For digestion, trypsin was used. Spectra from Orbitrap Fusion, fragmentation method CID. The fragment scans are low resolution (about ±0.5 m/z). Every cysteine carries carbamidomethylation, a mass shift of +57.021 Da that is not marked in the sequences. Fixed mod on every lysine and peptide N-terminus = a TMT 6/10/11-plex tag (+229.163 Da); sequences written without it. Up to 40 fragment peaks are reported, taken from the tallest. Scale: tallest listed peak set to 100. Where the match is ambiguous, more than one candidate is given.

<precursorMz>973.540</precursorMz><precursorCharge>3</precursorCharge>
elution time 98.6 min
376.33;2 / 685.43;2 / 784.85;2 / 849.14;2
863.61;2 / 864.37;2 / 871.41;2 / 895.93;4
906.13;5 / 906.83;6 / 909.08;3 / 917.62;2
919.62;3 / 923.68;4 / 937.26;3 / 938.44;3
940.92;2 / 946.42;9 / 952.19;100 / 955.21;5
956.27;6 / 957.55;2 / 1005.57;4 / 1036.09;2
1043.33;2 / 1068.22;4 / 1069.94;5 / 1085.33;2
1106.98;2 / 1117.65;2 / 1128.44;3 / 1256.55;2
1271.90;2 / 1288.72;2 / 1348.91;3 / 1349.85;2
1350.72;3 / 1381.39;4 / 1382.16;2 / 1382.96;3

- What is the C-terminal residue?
  K = lysine.

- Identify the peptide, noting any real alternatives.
  LQTLVSEQPNKDVVEQM[Oxidation]EK, probability 99%

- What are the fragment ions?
  376.33: y1
895.93: y11²⁺
1068.22: y14²⁺
1117.65: y15²⁺
1288.72: y18²⁺
685.43: b4
906.83: b12²⁺
956.27: b13²⁺
1005.57: b14²⁺

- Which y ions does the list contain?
  y1, y11, y14, y15 and y18.

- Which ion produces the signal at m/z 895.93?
  m/z 895.93 corresponds to y11²⁺, i.e. the last 11 residues (PNKDVVEQMEK), charge 2+.

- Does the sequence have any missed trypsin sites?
  n = 1; after K11.

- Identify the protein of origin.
  Kinectin (KTN1, Q86UP2), residues 717 to 735.